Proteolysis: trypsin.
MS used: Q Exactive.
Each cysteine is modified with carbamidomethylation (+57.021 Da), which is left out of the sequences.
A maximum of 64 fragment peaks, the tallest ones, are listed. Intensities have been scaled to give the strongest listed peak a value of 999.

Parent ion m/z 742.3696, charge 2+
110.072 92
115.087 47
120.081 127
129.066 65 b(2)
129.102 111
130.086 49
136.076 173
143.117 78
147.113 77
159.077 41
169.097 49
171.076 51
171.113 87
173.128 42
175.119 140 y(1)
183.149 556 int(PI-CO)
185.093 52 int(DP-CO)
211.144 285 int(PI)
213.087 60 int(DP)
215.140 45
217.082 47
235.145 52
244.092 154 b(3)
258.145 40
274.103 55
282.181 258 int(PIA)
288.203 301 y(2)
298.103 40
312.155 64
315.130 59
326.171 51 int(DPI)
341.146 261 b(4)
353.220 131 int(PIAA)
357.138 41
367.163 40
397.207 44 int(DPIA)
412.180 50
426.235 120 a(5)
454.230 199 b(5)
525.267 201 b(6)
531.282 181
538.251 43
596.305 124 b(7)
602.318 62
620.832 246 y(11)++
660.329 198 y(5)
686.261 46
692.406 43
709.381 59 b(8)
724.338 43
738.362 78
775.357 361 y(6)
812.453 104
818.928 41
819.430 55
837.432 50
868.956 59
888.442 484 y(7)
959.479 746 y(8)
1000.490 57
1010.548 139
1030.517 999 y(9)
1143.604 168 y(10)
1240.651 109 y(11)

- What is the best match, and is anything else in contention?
    AGDPIAALDEQDLR (very high)

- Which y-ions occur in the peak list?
  y1, y2, y5, y6, y7, y8, y9, y10 and y11.

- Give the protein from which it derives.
  Efflux RND transporter periplasmic adaptor subunit (F7D13_06110, A0ABX6EJR8, Methylocystis rosea), residues 89 to 102; it is shared, with other genes numbering 1.